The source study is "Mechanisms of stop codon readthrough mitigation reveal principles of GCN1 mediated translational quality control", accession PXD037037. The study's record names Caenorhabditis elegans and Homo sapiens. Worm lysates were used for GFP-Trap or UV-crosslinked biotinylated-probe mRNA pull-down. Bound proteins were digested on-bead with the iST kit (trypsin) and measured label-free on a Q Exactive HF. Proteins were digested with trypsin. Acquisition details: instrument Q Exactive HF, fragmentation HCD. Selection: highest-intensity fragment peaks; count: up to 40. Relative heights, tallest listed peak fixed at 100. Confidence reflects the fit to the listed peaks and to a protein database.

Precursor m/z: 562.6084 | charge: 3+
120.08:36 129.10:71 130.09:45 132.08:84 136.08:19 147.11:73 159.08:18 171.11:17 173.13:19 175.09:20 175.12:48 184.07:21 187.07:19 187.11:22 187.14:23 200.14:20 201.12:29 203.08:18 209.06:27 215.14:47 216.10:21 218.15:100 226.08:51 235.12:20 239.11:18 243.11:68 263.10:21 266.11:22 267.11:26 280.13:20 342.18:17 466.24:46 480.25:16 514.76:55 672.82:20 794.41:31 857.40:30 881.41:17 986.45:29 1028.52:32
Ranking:
#1 NQVAMNPHNTVFDAK (very strong)
Share of listed intensity explained: 65%
Taxon: Caenorhabditis elegans
Order taken from the database: N1-Q2, A4-N6, N9-V11, F12-D13
Assigned peaks: 120.08 Imm-F; 129.10 y1-H2O; 130.09 y1-NH3; 147.11 y1; 159.08 int(DA-CO); 171.11 int(VA); 175.09 int(AM-CO); 187.07 int(DA); 200.14 y2-H2O; 201.12 y2-NH3; 203.08 int(AM); 216.10 int(NT); 218.15 y2; 226.08 b2-NH3; 235.12 int(PH); 243.11 b2; 263.10 int(FD); 342.18 b3; 466.24 y8(2+); 480.25 y4; 514.76 y9(2+); 672.82 y12(2+); 794.41 y7; 1028.52 y9